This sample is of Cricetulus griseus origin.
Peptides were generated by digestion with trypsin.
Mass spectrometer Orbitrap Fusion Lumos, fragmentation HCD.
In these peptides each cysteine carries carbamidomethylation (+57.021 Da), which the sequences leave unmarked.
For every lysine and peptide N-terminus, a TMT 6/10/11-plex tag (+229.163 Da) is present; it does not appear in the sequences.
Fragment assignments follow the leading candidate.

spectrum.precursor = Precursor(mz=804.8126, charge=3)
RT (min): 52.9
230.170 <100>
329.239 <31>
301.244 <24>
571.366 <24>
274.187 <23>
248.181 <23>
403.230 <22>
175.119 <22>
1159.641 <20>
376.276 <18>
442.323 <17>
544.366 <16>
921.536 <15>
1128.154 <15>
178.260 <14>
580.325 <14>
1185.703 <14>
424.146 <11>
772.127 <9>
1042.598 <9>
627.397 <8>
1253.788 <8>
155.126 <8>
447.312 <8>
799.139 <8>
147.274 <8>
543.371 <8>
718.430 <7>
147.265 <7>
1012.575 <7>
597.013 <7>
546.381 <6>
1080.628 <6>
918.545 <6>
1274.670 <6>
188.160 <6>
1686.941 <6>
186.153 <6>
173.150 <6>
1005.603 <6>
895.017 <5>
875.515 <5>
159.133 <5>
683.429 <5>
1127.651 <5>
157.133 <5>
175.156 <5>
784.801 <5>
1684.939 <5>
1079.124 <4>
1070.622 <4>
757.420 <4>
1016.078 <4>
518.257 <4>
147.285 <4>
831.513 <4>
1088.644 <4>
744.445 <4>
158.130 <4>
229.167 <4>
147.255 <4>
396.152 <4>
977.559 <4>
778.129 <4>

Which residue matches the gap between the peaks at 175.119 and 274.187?
The separation is 99.068, consistent with valine (V) at residue mass 99.068.

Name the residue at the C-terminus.
Arginine [R].

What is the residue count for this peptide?
The peptide has 14 residues.

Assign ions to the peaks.
175.119: y1 +R, 274.187: y2 +V, 403.230: y3 +E, 518.257: y4 +D, 875.515: y5 +K, 1012.575: y6 +H, 1159.641: y7 +F, 580.325: y7(2+), 1274.670: y8 +D, 921.536: y11(2+) +PLK, 1042.598: y13(2+) +IE, 329.239: b1 +V, 442.323: b2 +I, 571.366: b3 +E, 1253.788: b7, 627.397: b7(2+), 1005.603: b11(2+), 301.244: a1, 543.371: a3, 799.139: precursor-17(3+), 683.429: internal-PLKD, 757.420: internal-KDFH, 230.170: intact tag

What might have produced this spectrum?
VIEPLKDFHKDEVR (very high)

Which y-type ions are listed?
y1, y2, y3, y4, y5, y6, y7, y8, y11 and y13.

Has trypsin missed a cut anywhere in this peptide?
Total missed: 2 (after K6 and K10).